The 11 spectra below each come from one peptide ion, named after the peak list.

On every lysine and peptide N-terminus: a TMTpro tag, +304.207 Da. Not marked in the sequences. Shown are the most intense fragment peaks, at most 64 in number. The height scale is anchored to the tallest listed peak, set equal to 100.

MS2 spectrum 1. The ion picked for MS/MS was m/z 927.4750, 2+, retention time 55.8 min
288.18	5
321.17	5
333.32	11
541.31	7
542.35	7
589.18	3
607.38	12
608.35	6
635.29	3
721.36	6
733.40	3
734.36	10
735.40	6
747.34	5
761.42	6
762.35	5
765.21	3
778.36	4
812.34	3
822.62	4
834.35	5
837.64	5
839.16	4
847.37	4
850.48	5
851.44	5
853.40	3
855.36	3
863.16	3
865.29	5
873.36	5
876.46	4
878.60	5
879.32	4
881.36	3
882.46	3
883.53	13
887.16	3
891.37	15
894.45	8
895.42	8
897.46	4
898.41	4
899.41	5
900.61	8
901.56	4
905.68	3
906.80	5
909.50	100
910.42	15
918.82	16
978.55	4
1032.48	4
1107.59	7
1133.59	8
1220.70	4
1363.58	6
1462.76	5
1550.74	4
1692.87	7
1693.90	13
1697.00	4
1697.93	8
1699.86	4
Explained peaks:
y6 747.34
y7 +E 876.46
y9 +GV 1032.48
y10 +T 1133.59
y12 +TE 1363.58
y13 +V 1462.76
b4 721.36
b5 +T 822.62
b6 +G 879.32
b7 +V 978.55
b8 +E 1107.59
b9 +L 1220.70
b12 +SNE 1550.74
a6 851.44
Sequences that fit:
1. SVTETGVELSNEER: 90%
Chemical formula: C70[13C]7H129N19[15N]2O31
Calculated mass: 1852.9339 Da
Explained intensity: 15%
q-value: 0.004
Residues whose order the peaks leave open: T3-E4, S10-E12, E13-R14

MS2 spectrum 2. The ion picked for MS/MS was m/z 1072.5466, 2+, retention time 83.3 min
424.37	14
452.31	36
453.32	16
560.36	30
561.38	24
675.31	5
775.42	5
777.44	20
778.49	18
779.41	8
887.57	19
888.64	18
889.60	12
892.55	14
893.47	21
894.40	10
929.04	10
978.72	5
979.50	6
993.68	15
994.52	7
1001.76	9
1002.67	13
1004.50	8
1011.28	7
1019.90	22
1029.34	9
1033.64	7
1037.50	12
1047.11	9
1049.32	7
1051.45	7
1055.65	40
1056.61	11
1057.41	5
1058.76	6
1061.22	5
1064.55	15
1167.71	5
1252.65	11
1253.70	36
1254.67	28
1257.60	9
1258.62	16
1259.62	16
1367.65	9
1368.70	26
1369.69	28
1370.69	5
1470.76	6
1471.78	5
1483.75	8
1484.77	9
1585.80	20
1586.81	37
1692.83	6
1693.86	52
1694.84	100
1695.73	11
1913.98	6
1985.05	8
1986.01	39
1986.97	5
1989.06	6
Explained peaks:
y6 560.36
y7 +D 675.31
y9 +IV 887.57
y10 +D 1002.67
y12 +SY 1252.65
y13 +D 1367.65
y16 +PID 1692.83
b1 +F 452.31
b4 +PID 777.44
b5 +D 892.55
b6 +S 979.50
b8 +YD 1257.60
b9 +I 1370.69
a1 424.37
Sequences that fit:
1. FPIDDSYDIVDSAGVAR: 90%
Chemical formula: C89[13C]7H147N21[15N]2O32
Calculated mass: 2143.0758 Da
Explained intensity: 19%
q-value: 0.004
Residues whose order the peaks leave open: P2-D4, S12-R17

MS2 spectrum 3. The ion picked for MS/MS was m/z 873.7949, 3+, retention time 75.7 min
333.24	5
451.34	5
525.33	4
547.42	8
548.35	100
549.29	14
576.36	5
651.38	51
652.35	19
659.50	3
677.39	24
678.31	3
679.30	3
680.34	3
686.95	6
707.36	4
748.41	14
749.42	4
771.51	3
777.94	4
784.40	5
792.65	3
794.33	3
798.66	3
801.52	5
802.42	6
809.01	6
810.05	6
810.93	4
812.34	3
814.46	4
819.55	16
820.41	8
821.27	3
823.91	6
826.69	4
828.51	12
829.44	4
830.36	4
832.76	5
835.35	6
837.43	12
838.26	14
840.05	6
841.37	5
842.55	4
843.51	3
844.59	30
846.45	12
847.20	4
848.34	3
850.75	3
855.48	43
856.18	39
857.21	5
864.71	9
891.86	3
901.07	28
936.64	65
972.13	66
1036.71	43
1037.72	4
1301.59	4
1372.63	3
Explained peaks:
y1 +K 451.34
y2 +P 548.35
y3 +E 677.39
y4 +A 748.41
y5 +A 819.55
b3 +AAE 576.36
b10 1301.59
b10²⁺ 651.38
b11 +A 1372.63
b13²⁺ +DE 809.01
b14²⁺ +A 844.59
b15²⁺ +L 901.07
b16²⁺ +A 936.64
b17²⁺ +A 972.13
b18²⁺ +E 1036.71
y5-NH3 802.42
b6-H2O 855.48
y2 iso1 549.29
y3 iso1 678.31
y4 iso1 749.42
y5 iso1 820.41
Sequences that fit:
1. AAEPAEELDAADEALAAEPK: 90%
Chemical formula: C101[13C]14H185N23[15N]4O41
Calculated mass: 2618.3572 Da
Explained intensity: 67%
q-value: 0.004
Residues whose order the peaks leave open: A1-E3, P4-A10, D12-E13

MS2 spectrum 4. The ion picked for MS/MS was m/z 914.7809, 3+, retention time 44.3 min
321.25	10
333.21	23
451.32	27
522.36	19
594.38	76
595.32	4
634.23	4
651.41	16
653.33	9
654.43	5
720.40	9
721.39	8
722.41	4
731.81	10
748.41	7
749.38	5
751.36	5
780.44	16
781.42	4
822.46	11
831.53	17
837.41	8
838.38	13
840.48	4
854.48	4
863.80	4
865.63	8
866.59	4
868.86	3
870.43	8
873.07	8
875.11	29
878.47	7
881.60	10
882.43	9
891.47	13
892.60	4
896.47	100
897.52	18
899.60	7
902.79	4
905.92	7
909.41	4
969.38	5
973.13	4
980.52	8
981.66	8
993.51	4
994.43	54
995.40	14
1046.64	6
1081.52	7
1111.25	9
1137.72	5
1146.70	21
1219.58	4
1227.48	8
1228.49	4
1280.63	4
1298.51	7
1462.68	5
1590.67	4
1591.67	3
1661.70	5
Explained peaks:
y1 +K 451.32
y2 +A 522.36
y3 +E 651.41
y4 +E 780.44
y5 +E 909.41
y6 +A 980.52
y7 +T 1081.52
y9 +QA 1280.63
y13²⁺ 875.11
b7 994.43
b9 +PQ 1219.58
b11 +NE 1462.68
b11²⁺ 731.81
b12 +Q 1590.67
b13 +A 1661.70
b13²⁺ 831.53
b17²⁺ 1046.64
b18²⁺ +E 1111.25
b19²⁺ +A 1146.70
y5-H2O 891.47
b13-H2O²⁺ 822.46
b14-H2O²⁺ 873.07
b16-H2O²⁺ 973.13
a6 837.41
y4 iso1 781.42
y5-H2O iso1 892.60
b7 iso1 995.40
b12 iso1 1591.67
Sequences that fit:
1. ADESGTEPQNEQATAEEEAK: 99%
Chemical formula: C100[13C]14H182N26[15N]4O47
Calculated mass: 2741.3125 Da
Explained intensity: 44%
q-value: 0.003
Residues whose order the peaks leave open: A1-E7, P8-Q9, N10-E11

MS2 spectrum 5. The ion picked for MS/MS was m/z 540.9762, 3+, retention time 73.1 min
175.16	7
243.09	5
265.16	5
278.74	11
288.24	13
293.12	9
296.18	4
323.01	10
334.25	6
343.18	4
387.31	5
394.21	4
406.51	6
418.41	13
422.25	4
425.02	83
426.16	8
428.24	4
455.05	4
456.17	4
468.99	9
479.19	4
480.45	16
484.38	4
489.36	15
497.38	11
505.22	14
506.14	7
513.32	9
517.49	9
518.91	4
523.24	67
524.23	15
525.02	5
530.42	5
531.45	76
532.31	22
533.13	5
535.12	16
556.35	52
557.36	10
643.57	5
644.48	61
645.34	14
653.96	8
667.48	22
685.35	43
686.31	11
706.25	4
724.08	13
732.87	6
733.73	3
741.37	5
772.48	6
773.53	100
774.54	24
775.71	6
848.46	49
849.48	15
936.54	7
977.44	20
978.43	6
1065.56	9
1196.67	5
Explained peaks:
y1 +R 175.16
y2 +L 288.24
y4 +MH 556.35
y4²⁺ 278.74
y5 +E 685.35
y5²⁺ 343.18
y6 +Y 848.46
y6²⁺ 425.02
y7 +E 977.44
y7²⁺ 489.36
b1 +L 418.41
b2 +L 531.45
b3 +L 644.48
b4 +E 773.53
b5 +Y 936.54
b5²⁺ 468.99
b6 +E 1065.56
b7 +M 1196.67
b8²⁺ +H 667.48
b9²⁺ +L 724.08
y5-H2O²⁺ 334.25
y7-H2O²⁺ 480.45
b2-H2O 513.32
parent-H2O³⁺ 535.12
b2 iso1 532.31
y4 iso1 557.36
b3 iso1 645.34
y5 iso1 686.31
b4 iso1 774.54
y6 iso1 849.48
y7 iso1 978.43
Sequences that fit:
1. LLLEYEMHLR: 99%
Chemical formula: C68[13C]7H122N16[15N]2O19S
Calculated mass: 1619.9030 Da
Explained intensity: 74%
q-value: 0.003
Residues whose order the peaks leave open: none

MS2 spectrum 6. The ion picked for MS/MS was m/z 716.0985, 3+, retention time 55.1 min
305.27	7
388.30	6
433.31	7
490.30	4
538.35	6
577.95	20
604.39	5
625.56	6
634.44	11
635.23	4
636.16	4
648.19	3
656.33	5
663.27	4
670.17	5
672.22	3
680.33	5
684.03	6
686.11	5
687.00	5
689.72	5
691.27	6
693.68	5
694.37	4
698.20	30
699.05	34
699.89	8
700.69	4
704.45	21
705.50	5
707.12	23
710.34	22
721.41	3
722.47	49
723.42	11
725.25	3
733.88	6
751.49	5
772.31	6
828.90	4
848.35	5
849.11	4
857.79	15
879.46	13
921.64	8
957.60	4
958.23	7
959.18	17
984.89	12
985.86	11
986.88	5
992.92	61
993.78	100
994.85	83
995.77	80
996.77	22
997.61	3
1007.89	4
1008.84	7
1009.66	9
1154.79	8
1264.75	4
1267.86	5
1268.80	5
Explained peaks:
y2 +SK 538.35
y4 +PS 722.47
y5 +K 1154.79
y5²⁺ 577.95
y6 +I 1267.86
y6²⁺ 634.44
y7²⁺ +Q 698.20
y10²⁺ +GNF 857.79
b2 +QG 490.30
b3 +N 604.39
b4 +F 751.49
b5 +Q 879.46
parent-H2O³⁺ 710.34
y4 iso1 723.42
y6 iso1 1268.80
Sequences that fit:
1. QGNFQIKPSSK: 99%
Chemical formula: C78[13C]21H163N19[15N]6O26
Calculated mass: 2145.2728 Da
Explained intensity: 24%
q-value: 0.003
Residues whose order the peaks leave open: P8-S9, S10-K11

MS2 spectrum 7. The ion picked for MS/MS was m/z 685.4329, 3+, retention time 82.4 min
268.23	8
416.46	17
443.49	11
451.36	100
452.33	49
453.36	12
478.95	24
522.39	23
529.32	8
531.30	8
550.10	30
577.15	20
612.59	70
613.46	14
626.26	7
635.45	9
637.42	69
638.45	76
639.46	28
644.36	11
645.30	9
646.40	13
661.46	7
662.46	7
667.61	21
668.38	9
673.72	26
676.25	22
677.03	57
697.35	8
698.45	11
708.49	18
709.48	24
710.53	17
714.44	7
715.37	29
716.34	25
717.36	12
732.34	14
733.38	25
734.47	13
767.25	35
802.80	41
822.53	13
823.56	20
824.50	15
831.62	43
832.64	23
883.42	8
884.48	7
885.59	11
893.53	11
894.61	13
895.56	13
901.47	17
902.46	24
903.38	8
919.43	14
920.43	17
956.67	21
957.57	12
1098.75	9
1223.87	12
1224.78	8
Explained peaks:
y1 +K 451.36
y2 +A 522.39
y3 +L 635.45
y5 +PV 831.62
y5²⁺ 416.46
y8 +PVA 1098.75
y8²⁺ 550.10
b4 715.37
b6 +AV 885.59
b7 +A 956.67
b7²⁺ 478.95
b10 +PVA 1223.87
b10²⁺ 612.59
b13²⁺ +PVL 767.25
b14²⁺ +A 802.80
y5 iso1 832.64
b7 iso1 957.57
b10 iso1 1224.78
Sequences that fit:
1. DVPVAVAPVAPVLAK: 99%
Chemical formula: C84[13C]14H166N18[15N]4O24
Calculated mass: 2053.2796 Da
Explained intensity: 38%
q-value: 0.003
Residues whose order the peaks leave open: D1-V4, A5-V6, P8-A10, P11-V12

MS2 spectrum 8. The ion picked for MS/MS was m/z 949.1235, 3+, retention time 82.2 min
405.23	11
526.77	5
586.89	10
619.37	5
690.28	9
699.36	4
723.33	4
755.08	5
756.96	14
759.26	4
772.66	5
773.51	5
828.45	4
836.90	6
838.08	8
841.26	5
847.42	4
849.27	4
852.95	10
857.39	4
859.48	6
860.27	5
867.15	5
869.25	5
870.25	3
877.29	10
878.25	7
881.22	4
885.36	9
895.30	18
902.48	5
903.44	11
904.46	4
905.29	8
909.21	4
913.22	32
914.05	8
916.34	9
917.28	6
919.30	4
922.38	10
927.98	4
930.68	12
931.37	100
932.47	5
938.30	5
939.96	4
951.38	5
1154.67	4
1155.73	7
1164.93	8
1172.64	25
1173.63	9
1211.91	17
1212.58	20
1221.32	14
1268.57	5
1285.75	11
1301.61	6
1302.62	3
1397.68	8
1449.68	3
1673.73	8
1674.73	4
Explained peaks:
y3 +ETR 405.23
y5 +TL 619.37
y7 +DL 847.42
y10 +PVE 1172.64
y10²⁺ 586.89
y11 +E 1301.61
b4 723.33
b6 +LD 951.38
b9 +TDT 1268.57
b10 +E 1397.68
b12 +FE 1673.73
b19²⁺ 1221.32
b20²⁺ +E 1285.75
y10-H2O 1154.67
b12-H2O²⁺ 828.45
y10 iso1 1173.63
y11 iso1 1302.62
b12 iso1 1674.73
Sequences that fit:
1. SSEDLDTDTEFEPVEDLTLETR: 90%
Chemical formula: C114[13C]7H190N26[15N]2O50
Calculated mass: 2844.3361 Da
Explained intensity: 24%
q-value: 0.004
Residues whose order the peaks leave open: S1-D4, L5-D6, T7-T9, P13-E15, D16-L17, T18-L19, T21-R22

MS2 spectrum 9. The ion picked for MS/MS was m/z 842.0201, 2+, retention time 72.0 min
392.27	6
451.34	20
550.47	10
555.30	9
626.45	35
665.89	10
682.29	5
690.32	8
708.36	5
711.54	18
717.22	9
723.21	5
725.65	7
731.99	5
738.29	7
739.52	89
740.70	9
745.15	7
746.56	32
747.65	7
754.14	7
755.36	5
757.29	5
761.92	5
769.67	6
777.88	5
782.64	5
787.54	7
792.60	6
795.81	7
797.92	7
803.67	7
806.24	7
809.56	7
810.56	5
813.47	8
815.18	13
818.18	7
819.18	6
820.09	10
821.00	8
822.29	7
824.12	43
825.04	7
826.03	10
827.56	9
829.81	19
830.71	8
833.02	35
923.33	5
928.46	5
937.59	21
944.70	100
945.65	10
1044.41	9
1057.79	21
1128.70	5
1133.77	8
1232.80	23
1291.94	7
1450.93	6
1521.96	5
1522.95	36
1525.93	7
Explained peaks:
y1 +K 451.34
y2 +V 550.47
y4 +PV 746.56
y6 +PT 944.70
y7 +L 1057.79
y9 +YA 1291.94
b1 +S 392.27
b2 +Y 555.30
b3 +A 626.45
b4 +L 739.52
b6 +PT 937.59
b8 +PV 1133.77
b9 +V 1232.80
a4 711.54
parent-H2O²⁺ 833.02
b4 iso1 740.70
y4 iso1 747.65
y6 iso1 945.65
Sequences that fit:
1. SYALPTPVVK: 99%
Chemical formula: C67[13C]14H133N13[15N]4O20
Calculated mass: 1682.0264 Da
Explained intensity: 54%
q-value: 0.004
Residues whose order the peaks leave open: P5-T6, P7-V8

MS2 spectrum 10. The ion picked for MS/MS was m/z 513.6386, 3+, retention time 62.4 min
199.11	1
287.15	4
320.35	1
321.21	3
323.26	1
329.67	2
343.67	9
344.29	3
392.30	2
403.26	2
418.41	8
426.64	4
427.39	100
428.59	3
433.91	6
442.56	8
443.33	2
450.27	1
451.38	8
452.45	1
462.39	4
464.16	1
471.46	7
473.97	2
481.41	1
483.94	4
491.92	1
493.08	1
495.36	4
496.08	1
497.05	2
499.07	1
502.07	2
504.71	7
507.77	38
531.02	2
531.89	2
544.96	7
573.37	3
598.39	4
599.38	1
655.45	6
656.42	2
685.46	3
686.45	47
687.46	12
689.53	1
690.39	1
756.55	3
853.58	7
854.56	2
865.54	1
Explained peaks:
y1 +K 451.38
y2 +F 598.39
y3 +G 655.45
y4 +T 756.55
y5 +P 853.58
y5²⁺ 427.39
y6²⁺ +L 483.94
b2 +HM 573.37
b3 +L 686.45
b3²⁺ 343.67
b4²⁺ +P 392.30
b6²⁺ +TG 471.46
b7²⁺ +F 544.96
y5-H2O²⁺ 418.41
b5-H2O²⁺ 433.91
b6-H2O²⁺ 462.39
parent-H2O³⁺ 507.77
y1 iso1 452.45
y2 iso1 599.38
y3 iso1 656.42
b3 iso1 687.46
y5 iso1 854.56
Sequences that fit:
1. HMLPTGFK: 99%
Chemical formula: C59[13C]14H117N13[15N]4O16S
Calculated mass: 1537.8936 Da
Explained intensity: 80%
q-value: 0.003
Residues whose order the peaks leave open: H1-M2

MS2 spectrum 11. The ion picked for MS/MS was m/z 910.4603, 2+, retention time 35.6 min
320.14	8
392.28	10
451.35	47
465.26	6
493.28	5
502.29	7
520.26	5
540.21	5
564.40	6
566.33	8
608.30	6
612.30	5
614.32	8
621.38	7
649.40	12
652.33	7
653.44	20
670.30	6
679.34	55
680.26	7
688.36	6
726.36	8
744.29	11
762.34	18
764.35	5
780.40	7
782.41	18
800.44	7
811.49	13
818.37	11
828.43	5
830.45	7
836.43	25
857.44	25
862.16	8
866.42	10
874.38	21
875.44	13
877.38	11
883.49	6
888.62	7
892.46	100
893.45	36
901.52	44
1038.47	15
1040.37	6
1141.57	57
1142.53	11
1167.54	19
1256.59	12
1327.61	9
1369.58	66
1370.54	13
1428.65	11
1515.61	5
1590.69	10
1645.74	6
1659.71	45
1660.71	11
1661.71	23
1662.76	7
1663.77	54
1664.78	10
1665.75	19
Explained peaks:
y1 +K 451.35
y2 +D 566.33
y3 +S 653.44
y4 +E 782.41
y6 +EE 1040.37
y7 +T 1141.57
y8 +D 1256.59
y9 +A 1327.61
y10 +T 1428.65
b1 +S 392.28
b2 +T 493.28
b3 +A 564.40
b4 +D 679.34
b5 +T 780.40
b7 +EE 1038.47
b8 +E 1167.54
b10 +SD 1369.58
y4-H2O 764.35
b5-H2O 762.34
a2 465.26
parent-H2O²⁺ 901.52
b4 iso1 680.26
y7 iso1 1142.53
b10 iso1 1370.54
Sequences that fit:
1. STADTEEESDK: 99%
Chemical formula: C62[13C]14H124N14[15N]4O32
Calculated mass: 1818.8980 Da
Explained intensity: 44%
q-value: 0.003
Residues whose order the peaks leave open: none

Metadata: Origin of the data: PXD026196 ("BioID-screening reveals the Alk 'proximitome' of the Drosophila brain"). The analysed material came from Drosophila melanogaster. The study maps proteins in proximity to the receptor tyrosine kinase Alk in the Drosophila larval brain by in vivo proximity labelling with BirA*, TurboID and miniTurbo fused to endogenous Alk via CRISPR/Cas9 knock-in. Biotinylated proteins were enriched on streptavidin and quantified by multiplexed TMTpro LC-MS/MS against control brains. Recorded for this sample: material: larval brain; extract: streptavidin pull-down of biotinylated proteins. Peptides were produced with trypsin as the protease. Instrument = Orbitrap Fusion Lumos; fragmentation = CID. MS2 resolution: low (0.5 m/z tolerance).